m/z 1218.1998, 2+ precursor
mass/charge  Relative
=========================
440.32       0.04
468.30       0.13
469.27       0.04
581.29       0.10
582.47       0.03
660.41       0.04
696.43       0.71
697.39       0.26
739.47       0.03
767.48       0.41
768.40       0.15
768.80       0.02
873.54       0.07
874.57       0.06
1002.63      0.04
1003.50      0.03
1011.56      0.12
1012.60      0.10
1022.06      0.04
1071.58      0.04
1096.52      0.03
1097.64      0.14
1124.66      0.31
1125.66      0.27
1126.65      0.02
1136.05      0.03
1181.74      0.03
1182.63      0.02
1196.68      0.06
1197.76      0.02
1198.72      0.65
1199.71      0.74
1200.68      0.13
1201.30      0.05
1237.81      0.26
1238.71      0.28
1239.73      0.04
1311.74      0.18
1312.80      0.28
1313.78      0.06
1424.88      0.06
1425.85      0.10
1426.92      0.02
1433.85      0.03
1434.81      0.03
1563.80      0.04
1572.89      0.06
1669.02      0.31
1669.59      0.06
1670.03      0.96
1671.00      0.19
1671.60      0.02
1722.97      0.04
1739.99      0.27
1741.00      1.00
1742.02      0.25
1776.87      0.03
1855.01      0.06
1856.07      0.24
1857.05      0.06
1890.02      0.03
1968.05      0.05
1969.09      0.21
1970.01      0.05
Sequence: [TMTpro]-YLDAPFLLPVENVLTITGR 0.99
Modifications: a TMTpro tag on the N-terminus; Calculated monoisotopic mass: 2434.3796 Da; Share of listed intensity explained: 48%; Source protein: Elongation factor Tu (tuf, A0A291Q3H4)
Peak annotations:
660.41 y6
873.54 y8 +NV
1002.63 y9 +E
1198.72 y11 +PV
1311.74 y12 +L
1424.88 y13 +L
1669.02 y15 +PF
1739.99 y16 +A
1855.01 y17 +D
1968.05 y18 +L
468.30 b1 +[TMTpro]-Y
581.29 b2 +L
696.43 b3 +D
767.48 b4 +A
1011.56 b6 +PF
1124.66 b7 +L
1237.81 b8 +L
1433.85 b10 +PV
1181.74 y11-NH3
1722.97 y16-NH3
440.32 a1
739.47 a4
1096.52 a7
469.27 b1 iso1
582.47 b2 iso1
697.39 b3 iso1
768.40 b4 iso1
1003.50 y9 iso1
1012.60 b6 iso1
1125.66 b7 iso1
1182.63 y11-NH3 iso1
1434.81 b10 iso1

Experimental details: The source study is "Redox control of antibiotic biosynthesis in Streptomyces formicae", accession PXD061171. Sample from Streptomyces formicae. The enzyme used for digestion was trypsin. Fragmentation was carried out by CID, with Orbitrap Eclipse as the instrument. Expect fragment mass errors of up to 0.5 m/z.